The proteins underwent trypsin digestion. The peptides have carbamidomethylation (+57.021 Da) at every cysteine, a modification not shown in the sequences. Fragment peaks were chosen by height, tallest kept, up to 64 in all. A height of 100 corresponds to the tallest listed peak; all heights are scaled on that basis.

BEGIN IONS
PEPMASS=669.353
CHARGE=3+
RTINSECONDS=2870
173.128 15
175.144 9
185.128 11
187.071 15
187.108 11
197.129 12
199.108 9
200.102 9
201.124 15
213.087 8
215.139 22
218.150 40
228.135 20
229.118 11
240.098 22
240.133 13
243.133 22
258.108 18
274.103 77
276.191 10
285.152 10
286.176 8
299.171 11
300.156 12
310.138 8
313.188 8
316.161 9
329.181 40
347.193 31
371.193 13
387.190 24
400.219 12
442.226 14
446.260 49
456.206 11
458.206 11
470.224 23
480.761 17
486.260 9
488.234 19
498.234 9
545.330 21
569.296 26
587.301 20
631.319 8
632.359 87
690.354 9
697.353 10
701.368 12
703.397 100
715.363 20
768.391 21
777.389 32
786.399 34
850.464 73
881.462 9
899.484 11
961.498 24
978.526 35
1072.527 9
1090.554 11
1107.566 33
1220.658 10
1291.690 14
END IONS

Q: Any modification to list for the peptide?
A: The answer is no.

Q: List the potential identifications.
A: SGELTVQALEQFASVVEAK, probability 0.99

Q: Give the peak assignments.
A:
703.397 → y7
632.359 → y6
274.103 → b3
850.464 → y8
446.260 → y4
218.150 → y2
329.181 → y3-H2O
978.526 → y9
786.399 → b8
1107.566 → y10
347.193 → y3
569.296 → b6-H2O
387.190 → b4
961.498 → y9-NH3
470.224 → b5-H2O
243.133 → internal EL
240.098 → internal EQ-H2O
215.139 → internal LT
545.330 → y5
768.391 → b8-H2O
587.301 → b6
715.363 → b7
228.135 → internal VQ
488.234 → b5
258.108 → internal EQ
480.761 → y9-H2O²⁺
201.124 → y2-NH3
187.071 → internal GE
442.226 → internal QALE
1291.690 → y12
371.193 → internal LEQ
400.219 → internal TVQA
197.129 → internal LT-H2O
701.368 → y13-H2O²⁺
300.156 → internal GEL
229.118 → internal VE
899.484 → b9
185.128 → internal AL
187.108 → internal SV
299.171 → internal VQA
697.353 → b7-H2O
1220.658 → y11
200.102 → internal QA
286.176 → internal SVV
313.188 → internal QAL

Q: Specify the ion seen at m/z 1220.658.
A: m/z 1220.658 is assigned as y11, that is, the last 11 residues (LEQFASVVEAK), charge 1+.

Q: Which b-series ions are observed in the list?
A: b3, b4, b5, b6, b7, b8 and b9.